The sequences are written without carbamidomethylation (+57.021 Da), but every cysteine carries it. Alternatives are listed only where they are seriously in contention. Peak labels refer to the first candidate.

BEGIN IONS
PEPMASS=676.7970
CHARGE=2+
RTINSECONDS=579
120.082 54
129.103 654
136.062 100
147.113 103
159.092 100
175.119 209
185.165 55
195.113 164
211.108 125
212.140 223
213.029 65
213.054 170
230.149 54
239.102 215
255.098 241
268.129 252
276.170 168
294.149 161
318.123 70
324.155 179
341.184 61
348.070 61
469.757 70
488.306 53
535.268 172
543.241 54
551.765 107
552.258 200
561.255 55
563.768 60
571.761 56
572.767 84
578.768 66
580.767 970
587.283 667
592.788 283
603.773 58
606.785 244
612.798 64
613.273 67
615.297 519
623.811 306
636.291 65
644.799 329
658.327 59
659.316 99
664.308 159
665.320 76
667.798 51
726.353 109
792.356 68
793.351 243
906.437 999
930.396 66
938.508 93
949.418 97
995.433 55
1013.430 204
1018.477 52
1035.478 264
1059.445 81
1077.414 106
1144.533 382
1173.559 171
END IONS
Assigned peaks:
m/z 147.113: y1 +K
m/z 294.149: y2 +M(+15.99)
m/z 930.396: y7
m/z 1077.414: y8 +M(+15.99)
m/z 276.170: b2 +FK
m/z 552.258: b4 +M(+15.99)E
m/z 1059.445: b8
m/z 129.103: y1-H2O
m/z 230.149: y2-CH4SO
m/z 1013.430: y8-CH4SO
m/z 644.799: prec-CH4SO++
m/z 667.798: prec-H2O++
m/z 120.082: F immonium
Peptide: FKM(+15.99)EQTYDM(+15.99)K, probability 0.90
Modified residues: oxidation on M3 and oxidation on M9
Elemental formula: C58H89N13O20S2
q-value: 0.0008
Organism: Danio rerio

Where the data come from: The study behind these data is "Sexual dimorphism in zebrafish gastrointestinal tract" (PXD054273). The sample is from Danio rerio. Sample details: material: gastrointestinal tract. Digestion: trypsin. The measurements used Q Exactive HF as the mass spectrometer and HCD for fragmentation.